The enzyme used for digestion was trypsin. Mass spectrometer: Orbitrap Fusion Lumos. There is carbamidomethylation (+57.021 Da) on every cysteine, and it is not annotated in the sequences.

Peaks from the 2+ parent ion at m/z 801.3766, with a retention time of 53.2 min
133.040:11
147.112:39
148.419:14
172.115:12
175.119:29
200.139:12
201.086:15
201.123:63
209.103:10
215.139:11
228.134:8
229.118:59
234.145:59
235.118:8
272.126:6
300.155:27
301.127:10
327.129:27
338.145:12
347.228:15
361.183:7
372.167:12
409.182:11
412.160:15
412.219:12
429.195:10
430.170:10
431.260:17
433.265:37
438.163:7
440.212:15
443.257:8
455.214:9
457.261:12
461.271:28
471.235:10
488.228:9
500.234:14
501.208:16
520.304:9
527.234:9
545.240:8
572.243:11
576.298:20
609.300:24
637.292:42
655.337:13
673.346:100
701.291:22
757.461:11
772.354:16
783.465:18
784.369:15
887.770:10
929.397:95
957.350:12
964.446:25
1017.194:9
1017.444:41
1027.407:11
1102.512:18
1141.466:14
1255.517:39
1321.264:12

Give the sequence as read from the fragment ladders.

From precursor m/z 801.3766 and charge 2+, the neutral mass comes to 1600.739 Da.

With water plus a proton (19.018) as the starting point, the y ladder from the C-terminus reads:
y1 147.112: +128.094 = K
y2 234.145: +87.033 = S
y3 347.228: +113.083 = L/I
y4 461.271: +114.043 = N
y5 576.298: +115.027 = possibly D
y6 673.346: +97.048 = P
y ion 1102.512: +429.166 = a stretch that the mass alone does not identify
MH+ - last y ion: 499.23 = a stretch that the mass alone does not identify

b-ion series, N-terminus onward, starting at 1.007 (a proton):
b2 229.118: +228.111 = a gap, perhaps D + L/I, or E + V, or M + P
b3 300.155: +71.037 = A
b4 429.195: +129.040 = E
b5 500.234: +71.039 = A
b6 637.292: +137.058 = H
b8 929.397: +292.105 = a gap, perhaps E + Y
b10 1141.466: +212.069 = a gap, perhaps D + P
b11 1255.517: +114.051 = N
(MH+ - H2O) less the final b ion: 328.22 = a stretch that the mass alone does not identify

The steps fix [gap 228.111]AEAH[gap 292.105]P[gap 115.027]NLSK, where a mass stands for residues that they leave open. Any L could be I.

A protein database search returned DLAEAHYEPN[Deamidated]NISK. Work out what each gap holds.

- DL: calculated 228.111, observed 228.111
- YE: calculated 292.106, observed 292.105
- N[Deamidated]: calculated 115.027, observed 115.027
Calculated mass 1600.737 Da; observed 1600.739 Da.

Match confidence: fairly high, 95%
Assigned peaks: y1 147.112; internal NI-CO 200.139; internal AE 201.086; a2 201.123; internal AH 209.103; internal NI 228.134; b2 229.118; y2 234.145; b3 300.155; internal HY 301.127; internal PN[Deamidated]N 327.129; internal EAH 338.145; y3 347.228; internal AHY 372.167; internal AEAH 409.182; internal HYE-H2O 412.160; b4 429.195; internal HYE 430.170; internal PN[Deamidated]NI 440.212; y4-H2O 443.257; y4 461.271; b5 500.234; internal EAHY 501.208; y5 576.298; a6 609.300; b6 637.292; y6-H2O 655.337; y6 673.346; b8 929.397; y9 1102.512; b10 1141.466; b11 1255.517